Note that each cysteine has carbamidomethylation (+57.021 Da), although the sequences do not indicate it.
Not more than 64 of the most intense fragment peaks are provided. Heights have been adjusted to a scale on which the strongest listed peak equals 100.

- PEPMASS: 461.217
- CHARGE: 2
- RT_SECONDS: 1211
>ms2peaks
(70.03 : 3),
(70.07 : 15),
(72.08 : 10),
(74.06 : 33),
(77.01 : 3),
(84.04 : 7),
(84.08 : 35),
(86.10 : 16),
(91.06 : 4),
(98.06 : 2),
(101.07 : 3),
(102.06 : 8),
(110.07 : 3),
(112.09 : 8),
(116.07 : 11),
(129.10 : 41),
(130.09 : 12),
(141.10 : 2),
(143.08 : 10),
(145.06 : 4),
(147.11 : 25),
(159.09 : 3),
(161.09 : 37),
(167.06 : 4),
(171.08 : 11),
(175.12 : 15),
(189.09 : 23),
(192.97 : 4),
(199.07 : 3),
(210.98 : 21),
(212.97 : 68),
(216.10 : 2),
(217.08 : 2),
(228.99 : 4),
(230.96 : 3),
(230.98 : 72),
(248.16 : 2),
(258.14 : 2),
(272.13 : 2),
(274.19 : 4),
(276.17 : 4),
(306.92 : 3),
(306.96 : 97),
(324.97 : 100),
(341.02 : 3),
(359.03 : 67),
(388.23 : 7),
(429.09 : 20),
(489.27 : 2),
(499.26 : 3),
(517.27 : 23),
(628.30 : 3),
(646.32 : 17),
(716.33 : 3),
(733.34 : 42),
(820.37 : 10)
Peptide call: TSSEENVR
Conf.: very strong
Elemental formula: C35H60N12O17
Calculated monoisotopic mass: 920.4199 Da
Backbone bonds with an ion: 7 of 7
Order not fixed by the main ion series: none
Peak assignments: 733.34 [y6]; 161.09 [a2]; 74.06 [a1]; 517.27 [y4]; 189.09 [b2]; 646.32 [y5]; 175.12 [y1]; 171.08 [b2-H2O]; 72.08 [imm. V]; 820.37 [y7]; 112.09 [imm. R-NH3]; 102.06 [imm. E]; 84.04 [imm. E-H2O]; 388.23 [y3]; 274.19 [y2]; 628.30 [y5-H2O]; 499.26 [y4-H2O]

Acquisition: Organisms in this study: Macaca mulatta and Rattus norvegicus. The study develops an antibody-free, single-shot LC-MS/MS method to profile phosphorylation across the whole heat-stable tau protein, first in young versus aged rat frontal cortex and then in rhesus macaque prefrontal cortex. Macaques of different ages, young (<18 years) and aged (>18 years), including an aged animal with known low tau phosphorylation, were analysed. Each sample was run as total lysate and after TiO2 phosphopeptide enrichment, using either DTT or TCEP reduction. Sample details: material: dorsolateral prefrontal cortex; time: 15.5 years of age; age group: young; extract: heat-stable fraction, total lysate (unenriched). Digest: trypsin. Analysis was carried out on Q Exactive.